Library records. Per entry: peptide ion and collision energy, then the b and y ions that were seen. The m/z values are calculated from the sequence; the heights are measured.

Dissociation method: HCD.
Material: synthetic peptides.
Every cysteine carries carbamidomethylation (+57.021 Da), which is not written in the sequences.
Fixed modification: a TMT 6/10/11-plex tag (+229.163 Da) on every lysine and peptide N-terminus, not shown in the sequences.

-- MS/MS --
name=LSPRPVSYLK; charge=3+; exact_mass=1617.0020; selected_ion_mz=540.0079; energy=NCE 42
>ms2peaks
342.224 ... 43 b4++
343.254 ... 48 b1
370.231 ... 2 y4++
376.276 ... 79 y1
390.750 ... 3 b5++
430.286 ... 100 b2
440.284 ... 3 b6++
468.292 ... 5 y6++
483.800 ... 7 b7++
489.360 ... 54 y2
546.342 ... 1 y7++
565.332 ... 10 b8++
594.869 ... 11 y8++
621.874 ... 7 b9++
638.385 ... 21 y9++
652.423 ... 25 y3
683.440 ... 4 b4
739.455 ... 53 y4
838.524 ... 9 y5
935.576 ... 28 y6
966.593 ... 2 b7
1129.657 ... 4 b8
1242.741 ... 2 b9
1275.762 ... 1 y9

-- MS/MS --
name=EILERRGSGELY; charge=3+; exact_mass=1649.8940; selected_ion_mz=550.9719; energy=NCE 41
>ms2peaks
182.081 ... 100 y1
295.165 ... 15 y2
359.213 ... 73 b1
435.766 ... 8 b5++
469.246 ... 28 y8++
472.297 ... 76 b2
513.817 ... 6 b6++
542.327 ... 4 b7++
585.381 ... 38 b3
585.843 ... 11 b8++
590.309 ... 1 y10++
614.354 ... 21 b9++
646.852 ... 10 y11++
678.875 ... 41 b10++
714.424 ... 42 b4
735.417 ... 1 b11++
781.384 ... 4 y7
870.525 ... 4 b5

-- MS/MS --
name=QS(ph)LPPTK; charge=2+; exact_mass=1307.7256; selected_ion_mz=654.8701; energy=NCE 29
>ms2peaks
358.229 ... 18 b1
376.276 ... 8 y1
477.323 ... 1 y2
525.227 ... 9 b2
574.376 ... 8 y3
638.311 ... 10 b3
671.429 ... 100 y4
784.513 ... 22 y5
933.464 ... 1 b6
951.511 ... 3 y6

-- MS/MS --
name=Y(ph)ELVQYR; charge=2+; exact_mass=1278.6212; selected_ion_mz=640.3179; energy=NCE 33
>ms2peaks
175.119 ... 100 y1
338.182 ... 47 y2
466.241 ... 56 y3
473.200 ... 16 b1
565.309 ... 19 y4
602.242 ... 44 b2
678.393 ... 27 y5
715.327 ... 73 b3
807.436 ... 14 y6
814.395 ... 100 b4
942.453 ... 73 b5
1105.517 ... 21 b6

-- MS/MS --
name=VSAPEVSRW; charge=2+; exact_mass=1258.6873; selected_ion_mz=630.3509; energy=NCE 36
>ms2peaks
205.097 ... 12 y1
329.239 ... 53 b1
387.201 ... 1 y6++
416.271 ... 41 b2
448.230 ... 7 y3
466.235 ... 2 y8++
487.308 ... 81 b3
528.306 ... 44 b8++
547.299 ... 36 y4
584.361 ... 4 b4
676.341 ... 2 y5
713.403 ... 100 b5
773.394 ... 30 y6
812.472 ... 26 b6
844.431 ... 19 y7
899.504 ... 15 b7
931.463 ... 54 y8

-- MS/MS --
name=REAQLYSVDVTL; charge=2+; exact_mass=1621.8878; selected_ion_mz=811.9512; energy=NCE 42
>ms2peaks
132.102 ... 9 y1
233.150 ... 23 y2
386.271 ... 9 b1
495.782 ... 40 b6++
515.314 ... 5 b2
539.298 ... 42 b7++
586.351 ... 9 b3
588.832 ... 10 b8++
646.346 ... 100 b9++
695.880 ... 1 b10++
714.410 ... 20 b4
827.494 ... 16 b5
990.557 ... 8 b6
1077.589 ... 9 b7
1176.657 ... 2 b8
1291.684 ... 31 b9

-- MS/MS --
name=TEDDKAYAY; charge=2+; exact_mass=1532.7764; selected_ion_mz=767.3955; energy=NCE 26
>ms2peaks
331.218 ... 6 b1
460.260 ... 8 b2
524.290 ... 8 b5++
559.808 ... 18 b6++
575.287 ... 29 b3
641.340 ... 75 b7++
676.859 ... 100 b8++
690.314 ... 46 b4
844.477 ... 44 y5
959.504 ... 35 y6
1074.531 ... 10 y7
1203.573 ... 8 y8

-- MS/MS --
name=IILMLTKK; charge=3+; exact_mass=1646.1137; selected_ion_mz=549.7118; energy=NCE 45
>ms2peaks
343.254 ... 100 b1
367.270 ... 4 y2++
376.276 ... 67 y1
417.794 ... 6 y3++
456.338 ... 64 b2
474.336 ... 9 y4++
539.857 ... 10 y5++
569.422 ... 58 b3
596.399 ... 16 y6++
652.941 ... 15 y7++
700.463 ... 38 b4
733.534 ... 10 y2
813.547 ... 15 b5
834.581 ... 16 y3
914.595 ... 7 b6
947.665 ... 12 y4
1078.706 ... 13 y5
1191.790 ... 7 y6

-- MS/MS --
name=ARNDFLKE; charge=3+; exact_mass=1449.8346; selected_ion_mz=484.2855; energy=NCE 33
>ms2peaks
148.060 ... 2 y1
229.158 ... 4 b2++
286.179 ... 4 b3++
343.693 ... 100 b4++
417.227 ... 6 b5++
473.769 ... 3 b6++
505.318 ... 23 y2
618.402 ... 16 y3
686.378 ... 2 b4
765.471 ... 33 y4
880.498 ... 2 y5
946.531 ... 1 b6